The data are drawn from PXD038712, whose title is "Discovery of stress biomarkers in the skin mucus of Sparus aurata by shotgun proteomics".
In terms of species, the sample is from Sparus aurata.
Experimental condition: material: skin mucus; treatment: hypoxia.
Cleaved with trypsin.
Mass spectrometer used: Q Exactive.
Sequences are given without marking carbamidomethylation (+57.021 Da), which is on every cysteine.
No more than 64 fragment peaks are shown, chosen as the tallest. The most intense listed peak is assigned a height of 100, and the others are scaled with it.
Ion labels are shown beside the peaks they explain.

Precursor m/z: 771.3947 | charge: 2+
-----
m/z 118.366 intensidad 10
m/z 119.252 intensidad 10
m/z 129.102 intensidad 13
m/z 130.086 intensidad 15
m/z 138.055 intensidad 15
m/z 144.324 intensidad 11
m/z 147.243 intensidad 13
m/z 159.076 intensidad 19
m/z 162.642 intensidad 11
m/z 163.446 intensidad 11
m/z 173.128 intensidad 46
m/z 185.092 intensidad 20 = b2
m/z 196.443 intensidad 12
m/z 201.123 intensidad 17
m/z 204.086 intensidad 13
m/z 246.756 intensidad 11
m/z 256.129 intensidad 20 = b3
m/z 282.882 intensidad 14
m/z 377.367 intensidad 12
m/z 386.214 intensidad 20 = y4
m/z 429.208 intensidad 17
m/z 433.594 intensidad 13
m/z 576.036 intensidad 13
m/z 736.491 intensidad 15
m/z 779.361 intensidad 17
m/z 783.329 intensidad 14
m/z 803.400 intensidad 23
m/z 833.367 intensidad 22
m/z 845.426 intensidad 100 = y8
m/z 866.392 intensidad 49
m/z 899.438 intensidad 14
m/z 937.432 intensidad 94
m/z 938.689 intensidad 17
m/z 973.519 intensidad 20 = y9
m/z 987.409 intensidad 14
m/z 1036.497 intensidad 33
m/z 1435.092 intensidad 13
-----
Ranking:
- SPAAQNKPSFQPGGR: 90%
Mods: none
Elemental formula: C66H104N22O21
Calculated monoisotopic mass: 1540.7746 Da
Error: +0.1 ppm
Intensity explained: 22%
Bond coverage: 5 of 14
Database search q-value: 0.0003
Protein match: PDZ and LIM domain 5b (PDLIM5, A0A671XU18)
Organism: Sparus aurata
Another precursor seems to contribute: TGASGMVASSSSSAQGR/2 at m/z 770.85, with b2 159.076, y8 779.361, y9 866.392, y10 937.432, y11 1036.497